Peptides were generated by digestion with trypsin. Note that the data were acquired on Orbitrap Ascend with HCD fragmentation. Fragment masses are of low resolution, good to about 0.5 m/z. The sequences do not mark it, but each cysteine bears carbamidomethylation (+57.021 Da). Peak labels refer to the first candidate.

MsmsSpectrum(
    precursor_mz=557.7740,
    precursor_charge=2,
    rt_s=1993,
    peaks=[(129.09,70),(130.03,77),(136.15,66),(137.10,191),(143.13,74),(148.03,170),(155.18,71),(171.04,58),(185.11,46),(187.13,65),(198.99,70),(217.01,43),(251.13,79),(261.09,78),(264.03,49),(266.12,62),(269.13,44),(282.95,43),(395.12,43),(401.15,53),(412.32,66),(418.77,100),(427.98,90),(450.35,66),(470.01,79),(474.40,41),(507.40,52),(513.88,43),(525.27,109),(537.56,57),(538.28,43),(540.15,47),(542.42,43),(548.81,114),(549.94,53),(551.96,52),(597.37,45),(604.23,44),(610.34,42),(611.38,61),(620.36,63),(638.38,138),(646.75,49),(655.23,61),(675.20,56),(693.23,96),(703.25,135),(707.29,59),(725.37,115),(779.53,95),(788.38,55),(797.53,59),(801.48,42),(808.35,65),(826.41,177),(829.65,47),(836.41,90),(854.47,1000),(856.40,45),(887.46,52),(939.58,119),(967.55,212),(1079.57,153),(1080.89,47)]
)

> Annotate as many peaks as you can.
y1-H2O+ 130.03, y1+ 148.03, y2+ 261.09, b7-H2O++ 418.77, b7++ 427.98, b4+ 525.27, precursor-H2O++ 548.81, a5+ 610.34, b5-H2O+ 620.36, b5+ 638.38, b6-H2O+ 707.29, b6+ 725.37, a7+ 826.41, b7-H2O+ 836.41, b7+ 854.47, a8+ 939.58, b8+ 967.55

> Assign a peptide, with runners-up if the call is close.
R(+10)PCTLSELE
Probability correct: 0.99

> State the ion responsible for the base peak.
The signal at m/z 854.47 corresponds to b7+, namely the first 7 residues (RPCTLSE), charge 1+.

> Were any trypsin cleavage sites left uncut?
None were missed.

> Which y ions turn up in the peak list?
y1 and y2.